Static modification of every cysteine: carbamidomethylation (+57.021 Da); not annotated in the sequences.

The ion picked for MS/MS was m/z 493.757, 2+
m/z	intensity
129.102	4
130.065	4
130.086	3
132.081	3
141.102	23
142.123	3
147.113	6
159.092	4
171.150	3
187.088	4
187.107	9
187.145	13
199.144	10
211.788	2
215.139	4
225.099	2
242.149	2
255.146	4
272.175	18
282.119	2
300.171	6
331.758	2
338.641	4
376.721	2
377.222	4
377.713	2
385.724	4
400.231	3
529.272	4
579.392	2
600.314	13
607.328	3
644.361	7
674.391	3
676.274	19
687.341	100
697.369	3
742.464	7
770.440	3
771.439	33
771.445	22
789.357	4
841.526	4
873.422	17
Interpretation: LWSAEQPR
Probability correct: 99%
Mods: none
Chemical formula: C44H67N13O13
Calculated monoisotopic mass: 985.4981 Da
Bond coverage: 6 of 7
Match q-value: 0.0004
Protein: Beta-hexosaminidase (LOC113498601, A0A7E5W1I2)
Position in protein: 497-504
Annotation:
159.092 imm W
255.146 y2-NH3
272.175 y2
300.171 b2
400.231 y3
529.272 y4
600.314 y5
687.341 y6
873.422 y7

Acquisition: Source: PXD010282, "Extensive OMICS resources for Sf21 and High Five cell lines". The study's record names Spodoptera frugiperda and Trichoplusia ni. Sample details: strain: High Five; material: cells; extract: tryptic peptides, high pH reversed-phase prefractionated; method: MaxQuant Andromeda peak list, HCD FTMS. Digestion of the proteins employed trypsin. Multiply charged fragments may be listed at their singly charged m/z, since the data were charge-deconvoluted.